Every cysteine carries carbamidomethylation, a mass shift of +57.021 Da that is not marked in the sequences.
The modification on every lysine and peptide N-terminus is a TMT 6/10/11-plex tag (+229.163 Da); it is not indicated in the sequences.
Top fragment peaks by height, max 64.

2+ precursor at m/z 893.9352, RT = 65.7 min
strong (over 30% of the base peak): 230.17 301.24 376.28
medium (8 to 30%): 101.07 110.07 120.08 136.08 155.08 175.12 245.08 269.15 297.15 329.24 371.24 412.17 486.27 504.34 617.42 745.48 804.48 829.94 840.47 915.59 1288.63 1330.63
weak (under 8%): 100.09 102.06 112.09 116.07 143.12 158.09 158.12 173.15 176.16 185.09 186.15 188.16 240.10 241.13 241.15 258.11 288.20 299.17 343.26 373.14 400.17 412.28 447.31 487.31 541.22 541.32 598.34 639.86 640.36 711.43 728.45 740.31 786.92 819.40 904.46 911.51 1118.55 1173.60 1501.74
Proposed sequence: VM(ox)EGLEAFDDLM(ox)R
Probability: 90%
Modified residues: oxidation on M2 and oxidation on M12
Formula: C73[13C]4H124N17[15N]O26S2
Error: +4.4 ppm
Source protein: Prostaglandin E synthase 2 (Ptges2, Q8BWM0)
Position in protein: 342-354
Order not shown by the fragments: M2-E6, A7-M12
Matched peaks: 102.06 Imm-E, 112.09 Imm-R-NH3, 120.08 Imm-F, 158.09 y(1)-NH3, 175.12 y(1), 230.17 whole tag, 301.24 a(1), 329.24 b(1), 371.24 y(3)-CH4SO, 412.28 b(2)-CH4SO, 486.27 y(4)-CH4SO, 541.32 b(3)-CH4SO, 598.34 b(4)-CH4SO, 711.43 b(5)-CH4SO, 819.40 y(7)-CH4SO, 840.47 b(6)-CH4SO, 904.46 b(6), 911.51 b(7)-CH4SO, 1118.55 y(10)-CH4SO, 1173.60 b(9)-CH4SO, 1288.63 b(10)-CH4SO

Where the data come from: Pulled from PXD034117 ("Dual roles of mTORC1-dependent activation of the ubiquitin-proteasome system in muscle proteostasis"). Sample: Mus musculus. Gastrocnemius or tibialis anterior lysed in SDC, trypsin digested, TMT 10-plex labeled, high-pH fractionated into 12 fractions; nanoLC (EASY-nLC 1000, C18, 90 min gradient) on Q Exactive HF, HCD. The sample: material: skeletal muscle. Peptides were generated by digestion with trypsin. Recorded on Q Exactive HF.